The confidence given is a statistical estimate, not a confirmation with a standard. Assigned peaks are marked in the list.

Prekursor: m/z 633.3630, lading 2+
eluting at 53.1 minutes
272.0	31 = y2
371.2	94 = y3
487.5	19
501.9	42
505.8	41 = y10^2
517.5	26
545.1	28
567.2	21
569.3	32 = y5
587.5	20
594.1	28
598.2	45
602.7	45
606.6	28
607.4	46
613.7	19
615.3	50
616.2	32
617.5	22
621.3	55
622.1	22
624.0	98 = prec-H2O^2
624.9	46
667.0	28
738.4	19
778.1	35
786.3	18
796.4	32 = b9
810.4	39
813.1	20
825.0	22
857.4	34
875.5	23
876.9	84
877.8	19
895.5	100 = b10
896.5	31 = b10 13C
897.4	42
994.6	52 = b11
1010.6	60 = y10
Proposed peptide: [+42.0106]-AAAPATTAVVVPR
Estimated confidence: probable
PTMs: acetylation on the N-terminus
Formula: C56H96N16O17
Matched intensity: 37%
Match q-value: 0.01
Observed mass: 1264.711 Da
Stretches of unproven order: A1-A3, P4-A8, P12-R13

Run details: Only two runs are present: one labelled as a control and one labelled 'PDSSalt', probably a salt treatment or a different sample type. Cleavage enzyme: trypsin. Peptides were fragmented with CID. Fragment masses are of low resolution, good to about 0.5 m/z.